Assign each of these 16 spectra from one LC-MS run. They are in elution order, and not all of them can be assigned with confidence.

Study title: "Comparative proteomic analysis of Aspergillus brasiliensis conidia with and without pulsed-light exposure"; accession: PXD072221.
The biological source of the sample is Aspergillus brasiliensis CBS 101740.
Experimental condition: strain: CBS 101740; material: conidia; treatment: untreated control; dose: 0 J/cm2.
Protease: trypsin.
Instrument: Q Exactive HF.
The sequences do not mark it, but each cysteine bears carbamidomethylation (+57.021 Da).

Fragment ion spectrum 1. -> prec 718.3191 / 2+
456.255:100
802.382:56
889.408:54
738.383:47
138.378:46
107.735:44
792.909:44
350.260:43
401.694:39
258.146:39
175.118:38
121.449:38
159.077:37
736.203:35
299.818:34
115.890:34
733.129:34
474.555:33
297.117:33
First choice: TGVECSPPM[+15.9949]TNAR
How sure: 90%
Close rivals: none in contention
Chemical formula: C56H94N18O22S2; Precursor mass error: +0.3 ppm; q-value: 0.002
Peak identities: b(2) (159.077); y(1) (175.118); b(3) (258.146); y(7)++ (401.694); y(7)-CH4SO (738.383); y(7) (802.382); y(8) (889.408)

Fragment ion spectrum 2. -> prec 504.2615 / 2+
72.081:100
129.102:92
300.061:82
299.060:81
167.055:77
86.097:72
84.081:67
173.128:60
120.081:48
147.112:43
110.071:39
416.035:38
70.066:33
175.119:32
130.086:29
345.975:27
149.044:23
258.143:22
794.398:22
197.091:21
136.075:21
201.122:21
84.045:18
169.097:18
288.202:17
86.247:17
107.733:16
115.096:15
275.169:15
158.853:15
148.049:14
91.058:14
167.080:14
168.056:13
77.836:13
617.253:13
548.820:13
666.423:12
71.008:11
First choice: none found

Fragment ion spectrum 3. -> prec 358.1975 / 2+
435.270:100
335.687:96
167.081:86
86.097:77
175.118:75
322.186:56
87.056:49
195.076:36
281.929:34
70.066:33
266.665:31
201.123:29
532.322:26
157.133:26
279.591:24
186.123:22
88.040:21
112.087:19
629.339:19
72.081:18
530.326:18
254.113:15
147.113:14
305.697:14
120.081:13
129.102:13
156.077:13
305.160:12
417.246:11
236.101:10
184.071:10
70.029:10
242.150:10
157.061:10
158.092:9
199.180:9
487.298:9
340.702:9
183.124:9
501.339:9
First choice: no peptide assigned

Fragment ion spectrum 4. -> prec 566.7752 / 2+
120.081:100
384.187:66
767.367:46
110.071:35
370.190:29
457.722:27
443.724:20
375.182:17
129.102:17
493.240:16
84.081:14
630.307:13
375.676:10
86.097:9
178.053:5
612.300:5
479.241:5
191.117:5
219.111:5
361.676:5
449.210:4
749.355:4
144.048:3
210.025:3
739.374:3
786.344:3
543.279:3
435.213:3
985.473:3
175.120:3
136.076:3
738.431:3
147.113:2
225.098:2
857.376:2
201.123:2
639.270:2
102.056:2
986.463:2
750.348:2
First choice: unknown

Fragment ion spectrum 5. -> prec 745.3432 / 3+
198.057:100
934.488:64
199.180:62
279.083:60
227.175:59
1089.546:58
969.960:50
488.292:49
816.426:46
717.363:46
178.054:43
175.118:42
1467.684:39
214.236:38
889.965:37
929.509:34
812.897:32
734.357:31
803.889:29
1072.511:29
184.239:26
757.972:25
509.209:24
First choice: M[+15.9949]MQGFGVNTYCLVNDKGQR
How sure: 60%
Close rivals: MM[+15.9949]QGFGVNTYCLVNDKGQR (30%)
These differ only in where the modification sits.
Peak identities under the best match: y(1) (175.118); b(2) (279.083); y(4) (488.292); y(6) (717.363); y(12)++ (734.357); y(14)-NH3++ (803.889); y(7) (816.426); y(8) (929.509); y(17)-NH3++ (969.960); y(9)-NH3 (1072.511); y(9) (1089.546); y(12) (1467.684)

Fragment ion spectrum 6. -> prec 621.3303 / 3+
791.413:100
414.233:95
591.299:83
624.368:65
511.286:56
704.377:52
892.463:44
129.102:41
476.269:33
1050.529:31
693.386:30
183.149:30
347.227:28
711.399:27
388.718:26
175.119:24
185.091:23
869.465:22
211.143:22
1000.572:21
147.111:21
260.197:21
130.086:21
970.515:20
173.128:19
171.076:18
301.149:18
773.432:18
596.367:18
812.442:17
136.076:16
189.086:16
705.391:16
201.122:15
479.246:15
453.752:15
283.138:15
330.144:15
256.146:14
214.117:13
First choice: KGDLPISTGTTSIDESLK
How sure: 99%
Close rivals: none in contention
Chemical formula: C79H136N20O31; Precursor mass error: +0.6 ppm; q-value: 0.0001
Peak identities: y(1)-H2O (129.102); y(1)-NH3 (130.086); y(1) (147.111); internal-ST-H2O (171.076); internal-IS-CO (173.128); internal-LP-CO (183.149); internal-ST (189.086); internal-IS (201.122); internal-LP (211.143); b(5)++ (256.146); y(2) (260.197); b(3)-H2O (283.138); b(3) (301.149); y(3) (347.227); b(4) (414.233); y(4) (476.269); b(5) (511.286); y(5) (591.299); b(6) (624.368); b(7)-H2O (693.386); y(6) (704.377); b(7) (711.399); y(7) (791.413); b(8) (812.442); b(9) (869.465); y(8) (892.463); b(10) (970.515); y(10) (1050.529)

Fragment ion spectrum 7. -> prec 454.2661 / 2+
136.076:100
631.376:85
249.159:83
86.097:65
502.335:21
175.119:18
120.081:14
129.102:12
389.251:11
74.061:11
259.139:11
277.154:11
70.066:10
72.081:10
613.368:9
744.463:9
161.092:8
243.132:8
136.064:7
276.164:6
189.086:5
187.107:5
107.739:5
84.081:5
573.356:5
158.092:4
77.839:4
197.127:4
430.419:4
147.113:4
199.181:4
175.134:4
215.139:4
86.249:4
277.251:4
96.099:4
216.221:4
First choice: YIENKLK
How sure: 65%
Close rivals: none of these (35%)
Peak identities: Imm-K-NH3 (84.081); Imm-L/I (86.097); y(1)-H2O (129.102); Imm-Y (136.076); y(1) (147.113); internal-IE-CO (215.139); internal-IE (243.132); a(2) (249.159); b(2) (277.154); y(4) (502.335); y(5)-H2O (613.368); y(5) (631.376); y(6) (744.463)

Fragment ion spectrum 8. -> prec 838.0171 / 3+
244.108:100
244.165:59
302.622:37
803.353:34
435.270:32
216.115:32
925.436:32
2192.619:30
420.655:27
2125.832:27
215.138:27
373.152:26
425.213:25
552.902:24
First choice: GWEEIYEYCNDQSGDDGHLPK
How sure: 60%
Close rivals: none of these (40%)
Peak identities: a(2) (216.115); b(2) (244.108); y(2) (244.165); b(3) (373.152); y(9) (925.436)

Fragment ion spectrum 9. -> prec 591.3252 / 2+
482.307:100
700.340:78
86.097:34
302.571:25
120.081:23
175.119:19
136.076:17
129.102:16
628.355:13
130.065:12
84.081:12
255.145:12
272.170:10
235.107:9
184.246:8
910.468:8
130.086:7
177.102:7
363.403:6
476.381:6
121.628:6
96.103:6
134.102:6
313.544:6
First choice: [-17.0265]-QLGFRDPLPR
How sure: 90%
Close rivals: none in contention
Chemical formula: C54H84N16O14; Precursor mass error: +0.5 ppm; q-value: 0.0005
Peak identities: Imm-L/I (86.097); Imm-F (120.081); y(1) (175.119); y(2)-NH3 (255.145); y(2) (272.170); y(4) (482.307); b(6) (700.340); b(8) (910.468)

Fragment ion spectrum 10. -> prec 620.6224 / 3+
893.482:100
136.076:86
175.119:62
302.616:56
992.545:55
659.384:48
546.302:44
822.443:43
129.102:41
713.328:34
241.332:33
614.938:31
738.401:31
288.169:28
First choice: CPTFCAMVAYIKNER
How sure: 90%
Close rivals: none in contention
Chemical formula: C80H126N22O23S3; Precursor mass error: -4.0 ppm; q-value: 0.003
Peak identities: Imm-Y (136.076); y(1) (175.119); y(4) (546.302); precursor-NH3+++ (614.938); y(5) (659.384); b(12)-NH3++ (713.328); y(6) (822.443); y(7) (893.482); y(8) (992.545)

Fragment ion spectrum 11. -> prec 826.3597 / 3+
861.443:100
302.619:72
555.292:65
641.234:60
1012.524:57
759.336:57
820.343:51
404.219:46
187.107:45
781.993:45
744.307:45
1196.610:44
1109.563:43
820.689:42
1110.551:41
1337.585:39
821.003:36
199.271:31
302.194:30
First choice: unassigned

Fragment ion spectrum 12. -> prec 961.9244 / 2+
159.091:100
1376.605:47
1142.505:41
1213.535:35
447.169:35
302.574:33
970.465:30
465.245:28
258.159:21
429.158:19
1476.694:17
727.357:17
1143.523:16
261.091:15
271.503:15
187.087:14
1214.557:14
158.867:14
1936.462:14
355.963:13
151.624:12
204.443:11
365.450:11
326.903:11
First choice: not identified

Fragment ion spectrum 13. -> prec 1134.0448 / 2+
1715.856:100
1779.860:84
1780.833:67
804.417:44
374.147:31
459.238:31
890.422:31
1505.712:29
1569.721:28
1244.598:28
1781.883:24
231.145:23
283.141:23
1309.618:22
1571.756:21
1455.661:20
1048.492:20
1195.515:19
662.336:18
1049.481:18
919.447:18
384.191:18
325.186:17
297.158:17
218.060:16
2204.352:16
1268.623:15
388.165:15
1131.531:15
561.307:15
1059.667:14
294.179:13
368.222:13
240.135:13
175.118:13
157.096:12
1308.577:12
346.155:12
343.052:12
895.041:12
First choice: no reliable match

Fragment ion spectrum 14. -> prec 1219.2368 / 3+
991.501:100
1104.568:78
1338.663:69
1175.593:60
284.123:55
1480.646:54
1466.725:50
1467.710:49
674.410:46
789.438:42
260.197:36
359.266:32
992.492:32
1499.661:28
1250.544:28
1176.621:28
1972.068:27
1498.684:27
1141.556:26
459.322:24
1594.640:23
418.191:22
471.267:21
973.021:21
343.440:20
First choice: no confident match

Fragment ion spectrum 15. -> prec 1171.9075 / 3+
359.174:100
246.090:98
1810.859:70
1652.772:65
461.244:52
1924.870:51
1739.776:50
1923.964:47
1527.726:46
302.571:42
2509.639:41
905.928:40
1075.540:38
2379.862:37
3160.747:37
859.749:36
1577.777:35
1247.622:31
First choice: no reliable match

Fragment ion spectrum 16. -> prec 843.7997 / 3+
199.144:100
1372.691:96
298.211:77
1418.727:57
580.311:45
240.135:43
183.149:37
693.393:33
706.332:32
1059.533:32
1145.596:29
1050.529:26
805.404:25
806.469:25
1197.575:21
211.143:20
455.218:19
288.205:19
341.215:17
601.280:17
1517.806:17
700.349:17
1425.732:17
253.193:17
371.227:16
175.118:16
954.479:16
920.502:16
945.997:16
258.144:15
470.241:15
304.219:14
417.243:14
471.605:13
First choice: no reliable match